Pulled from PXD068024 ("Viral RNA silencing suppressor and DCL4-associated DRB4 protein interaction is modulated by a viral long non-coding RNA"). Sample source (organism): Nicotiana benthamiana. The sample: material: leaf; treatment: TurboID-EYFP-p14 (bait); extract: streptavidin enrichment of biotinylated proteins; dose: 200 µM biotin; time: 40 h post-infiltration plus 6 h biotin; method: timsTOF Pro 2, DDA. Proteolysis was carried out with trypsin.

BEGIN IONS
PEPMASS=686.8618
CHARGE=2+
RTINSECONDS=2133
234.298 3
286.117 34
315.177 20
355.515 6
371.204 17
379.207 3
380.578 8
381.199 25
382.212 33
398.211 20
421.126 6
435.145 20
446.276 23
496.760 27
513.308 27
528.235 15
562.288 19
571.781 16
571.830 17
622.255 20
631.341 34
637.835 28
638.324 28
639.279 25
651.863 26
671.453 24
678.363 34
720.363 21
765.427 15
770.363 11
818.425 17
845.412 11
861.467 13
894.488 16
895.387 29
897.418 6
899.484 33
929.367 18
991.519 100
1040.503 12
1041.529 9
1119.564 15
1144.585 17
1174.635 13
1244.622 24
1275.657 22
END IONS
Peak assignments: b4 at 382.21, y3 at 446.28, prec-NH3 2+ at 678.36, y6 at 765.43, y7 at 894.49, y8 at 991.52, y9 at 1119.56
Best candidate: VPGQPEAFTLWK
Chance of being right: 0.90
Mods: none
Elemental formula: C66H97N15O17
Calculated monoisotopic mass: 1371.7187 Da
Precursor error: -7.0 ppm
Share of listed intensity explained: 25%
Backbone bonds with an ion: 5 of 11
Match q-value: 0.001
Precursor neutral mass: 1371.709 Da